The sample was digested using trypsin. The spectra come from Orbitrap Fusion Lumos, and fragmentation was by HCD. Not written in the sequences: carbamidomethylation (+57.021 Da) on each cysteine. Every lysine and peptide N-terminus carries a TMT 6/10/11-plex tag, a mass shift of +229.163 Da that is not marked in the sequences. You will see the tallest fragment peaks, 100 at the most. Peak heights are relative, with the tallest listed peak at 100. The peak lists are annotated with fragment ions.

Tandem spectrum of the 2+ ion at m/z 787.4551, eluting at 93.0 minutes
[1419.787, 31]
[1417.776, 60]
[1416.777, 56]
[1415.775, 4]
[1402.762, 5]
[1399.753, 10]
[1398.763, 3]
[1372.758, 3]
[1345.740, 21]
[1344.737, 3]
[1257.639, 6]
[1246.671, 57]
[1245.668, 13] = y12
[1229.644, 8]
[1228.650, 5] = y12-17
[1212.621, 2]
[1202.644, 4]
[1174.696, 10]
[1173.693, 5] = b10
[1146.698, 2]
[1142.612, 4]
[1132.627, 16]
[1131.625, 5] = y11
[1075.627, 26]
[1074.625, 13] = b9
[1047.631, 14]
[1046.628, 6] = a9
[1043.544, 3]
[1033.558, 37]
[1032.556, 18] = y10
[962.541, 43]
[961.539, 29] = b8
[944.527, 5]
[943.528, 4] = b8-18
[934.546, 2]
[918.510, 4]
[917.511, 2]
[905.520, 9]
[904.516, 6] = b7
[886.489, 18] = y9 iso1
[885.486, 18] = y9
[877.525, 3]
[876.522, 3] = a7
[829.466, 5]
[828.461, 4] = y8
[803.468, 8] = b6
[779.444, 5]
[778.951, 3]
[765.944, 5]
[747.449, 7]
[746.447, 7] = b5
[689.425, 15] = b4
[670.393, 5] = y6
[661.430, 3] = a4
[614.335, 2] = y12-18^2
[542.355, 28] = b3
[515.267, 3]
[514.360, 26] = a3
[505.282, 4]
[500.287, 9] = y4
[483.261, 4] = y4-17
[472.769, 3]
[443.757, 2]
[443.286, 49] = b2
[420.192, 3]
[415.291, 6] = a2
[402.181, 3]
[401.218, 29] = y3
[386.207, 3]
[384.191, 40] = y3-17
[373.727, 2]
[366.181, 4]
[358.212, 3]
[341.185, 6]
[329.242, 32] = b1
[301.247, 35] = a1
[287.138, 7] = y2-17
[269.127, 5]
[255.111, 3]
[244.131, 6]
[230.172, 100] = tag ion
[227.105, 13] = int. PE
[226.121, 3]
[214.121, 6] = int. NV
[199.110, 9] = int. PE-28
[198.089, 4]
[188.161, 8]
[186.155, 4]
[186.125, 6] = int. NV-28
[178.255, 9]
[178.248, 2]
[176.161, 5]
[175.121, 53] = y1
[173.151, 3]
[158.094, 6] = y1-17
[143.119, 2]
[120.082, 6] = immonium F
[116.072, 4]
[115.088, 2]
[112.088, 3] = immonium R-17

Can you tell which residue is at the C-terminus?
Residue: arginine (R).

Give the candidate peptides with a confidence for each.
VNVFGGTGIVPER - 99%